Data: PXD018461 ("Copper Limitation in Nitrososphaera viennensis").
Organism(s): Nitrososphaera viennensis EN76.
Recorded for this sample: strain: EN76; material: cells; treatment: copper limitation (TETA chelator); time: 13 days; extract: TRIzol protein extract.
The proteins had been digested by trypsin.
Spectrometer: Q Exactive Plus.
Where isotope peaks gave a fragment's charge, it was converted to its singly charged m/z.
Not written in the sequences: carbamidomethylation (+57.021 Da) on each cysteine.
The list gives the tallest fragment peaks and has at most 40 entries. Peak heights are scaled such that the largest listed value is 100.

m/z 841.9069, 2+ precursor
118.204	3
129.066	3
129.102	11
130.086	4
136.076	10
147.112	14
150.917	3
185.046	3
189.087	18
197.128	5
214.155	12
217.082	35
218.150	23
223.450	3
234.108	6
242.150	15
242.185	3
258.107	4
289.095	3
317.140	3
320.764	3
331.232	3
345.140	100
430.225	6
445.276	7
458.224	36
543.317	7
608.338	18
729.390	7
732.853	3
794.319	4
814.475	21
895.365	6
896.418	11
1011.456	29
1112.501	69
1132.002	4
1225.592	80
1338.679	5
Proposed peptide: SEQILTDCQYNIAK - confident
Mods: only the fixed ones | Molecular formula: C71H115N19O26S | Monoisotopic mass: 1681.7981 Da | Precursor error: +0.7 ppm | Bond coverage: 10 of 13 | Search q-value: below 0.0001 | Protein match: Rubrerythrin diiron-binding domain-containing protein (NVIE_024630, A0A060HUE7) | Residues: 4-17 | Species: Nitrososphaera viennensis | Precursor neutral mass: 1681.799 Da | Order not shown by the fragments: S1-E2, D7-Q9
Annotated peaks: 345.140 b3, 1225.592 y10, 1112.501 y9, 458.224 b4, 217.082 b2, 1011.456 y8, 218.150 y2, 608.338 y5, 189.087 a2, 242.150 internal-QI, 147.112 y1, 214.155 internal-QI-28, 129.102 y1-18, 136.076 imm(Y), 445.276 y4, 1338.679 y11, 258.107 internal-EQ, 130.086 y1-17, 289.095 internal-CQ, 331.232 y3